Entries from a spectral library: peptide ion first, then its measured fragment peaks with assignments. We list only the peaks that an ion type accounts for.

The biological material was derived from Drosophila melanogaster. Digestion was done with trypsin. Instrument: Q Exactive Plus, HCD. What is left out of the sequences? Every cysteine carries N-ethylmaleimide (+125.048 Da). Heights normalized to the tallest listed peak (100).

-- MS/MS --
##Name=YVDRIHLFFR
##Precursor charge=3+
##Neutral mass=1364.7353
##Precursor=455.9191
M/Z,Relative,label
110.072,18,imm H
112.088,3,imm R-NH3
120.081,9,imm F
136.076,100,imm Y
158.093,2,y1-NH3
175.119,15,y1
235.144,30,a2
251.150,2,internal-IH
263.139,3,b2
305.161,4,y2-NH3
322.187,7,y2
360.203,3,y5++
392.708,15,b6++
401.565,4,y9+++
449.252,5,b7++
450.245,8,parent-NH3+++
469.256,29,y3
494.796,21,y7++
534.268,5,b4
543.304,2,y8-H2O++
543.798,7,y8-NH3++
552.310,65,y8++
582.340,24,y4
592.840,2,y9-H2O++
601.844,73,y9++
647.353,5,b5
719.399,4,y5
756.414,2,a6
784.410,11,b6
832.486,3,y6
Confidence in the match: firm, 99%

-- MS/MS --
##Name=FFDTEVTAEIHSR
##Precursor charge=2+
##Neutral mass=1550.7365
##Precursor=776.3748
M/Z,Relative,label
110.072,4,imm H
120.081,69,imm F
175.119,20,y1
217.082,8,internal-DT
231.097,8,internal-TE
262.151,12,y2
263.103,4,internal-FD
267.149,69,a2
295.144,22,b2
328.114,7,internal-DTE-H2O
330.165,4,internal-TEV
338.183,6,internal-IHS
346.124,6,internal-DTE
346.141,5,internal-FDT-H2O
364.151,4,internal-FDT
399.210,23,y3
410.171,22,b3
493.196,6,internal-FDTE
511.218,9,b4
512.295,18,y4
571.796,9,y10++
622.251,9,b5-H2O
629.307,12,y11++
640.262,10,b5
641.337,17,y5
693.836,5,y12-H2O++
702.841,8,y12++
712.375,30,y6
739.330,5,b6
767.370,9,parent-H2O++
796.398,4,y7-NH3
813.422,100,y7
894.479,3,y8-H2O
912.490,64,y8
1041.535,27,y9
1142.581,29,y10
1239.592,3,y11-H2O
1257.608,47,y11
Confidence in the match: firm, 99%

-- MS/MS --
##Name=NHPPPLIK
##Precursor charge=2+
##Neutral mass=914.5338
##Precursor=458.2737
M/Z,Relative,label
70.066,33,imm P
84.081,46,imm K-NH3
86.097,61,imm L/I
87.056,7,a1
110.072,28,imm H
129.103,57,y1-H2O
130.087,24,y1-NH3
147.113,45,y1
224.114,13,a2
235.083,59,b2-NH3
235.119,4,internal-HP
252.109,100,b2
260.197,7,y2
272.137,6,b5++
332.723,11,y6++
405.250,9,internal-PPPL
449.760,19,parent-NH3++
470.335,6,y4
518.334,13,internal-PPPLI
567.387,18,y5
656.351,8,b6
664.440,93,y6
Confidence in the match: firm, 99%

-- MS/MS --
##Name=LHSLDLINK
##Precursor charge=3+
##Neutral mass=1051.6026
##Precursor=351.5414
M/Z,Relative,label
84.081,13,imm K-NH3
86.097,100,imm L/I
88.040,5,imm D
110.072,7,imm H
129.102,19,y1-H2O
130.087,5,y1-NH3
147.113,13,y1
173.128,2,internal-SL-CO
183.113,2,internal-SL-H2O
187.624,3,y3++
199.180,4,internal-LI-CO
200.140,1,internal-IN-CO
201.124,5,internal-SL
223.156,2,a2
225.098,2,internal-HS
227.176,1,internal-LI
228.135,4,internal-IN
243.145,3,y2-H2O
244.129,9,y2-NH3
244.166,3,y4++
251.150,23,b2
261.156,35,y2
283.650,2,b5++
310.187,1,a3
320.172,4,b3-H2O
338.182,7,b3
357.213,1,y3-NH3
374.240,27,y3
433.256,4,b4-H2O
451.267,4,b4
453.211,4,internal-HSLD
487.324,5,y4
548.283,5,b5-H2O
566.294,24,b5
602.351,2,y5
651.384,1,a6
661.367,3,b6-H2O
679.379,4,b6
Confidence in the match: firm, 99%

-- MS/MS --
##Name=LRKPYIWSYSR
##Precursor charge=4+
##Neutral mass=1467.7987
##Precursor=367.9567
M/Z,Relative,label
112.087,5,imm R-NH3
136.076,100,imm Y
158.093,8,y1-NH3
159.092,34,imm W
175.119,27,y1
213.111,4,y3++
245.125,9,y2-NH3
253.166,5,b2-NH3
262.151,91,y2
270.193,5,b2
386.247,11,b6++
398.287,6,b3
425.215,43,y3
494.236,7,y4-H2O
512.248,12,y4
522.803,8,b8++
658.405,9,b5
Confidence in the match: firm, 99%

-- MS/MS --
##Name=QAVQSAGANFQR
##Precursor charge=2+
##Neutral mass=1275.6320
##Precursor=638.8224
M/Z,Relative,label
101.071,23,a1
172.108,16,a2
175.119,22,y1
182.092,24,b2-H2O
200.103,31,b2
228.135,12,internal-VQ
281.160,7,b3-H2O
282.144,13,b3-NH3
299.172,37,b3
409.220,8,b4-H2O
410.203,8,b4-NH3
450.247,8,y3
480.737,10,y9-H2O++
564.290,8,y4
629.819,100,parent-H2O++
635.322,6,y5
692.348,54,y6
763.386,27,y7
850.419,61,y8
961.444,7,y9-NH3
978.475,43,y9
1077.545,25,y10
1148.575,8,y11
Confidence in the match: firm, 99%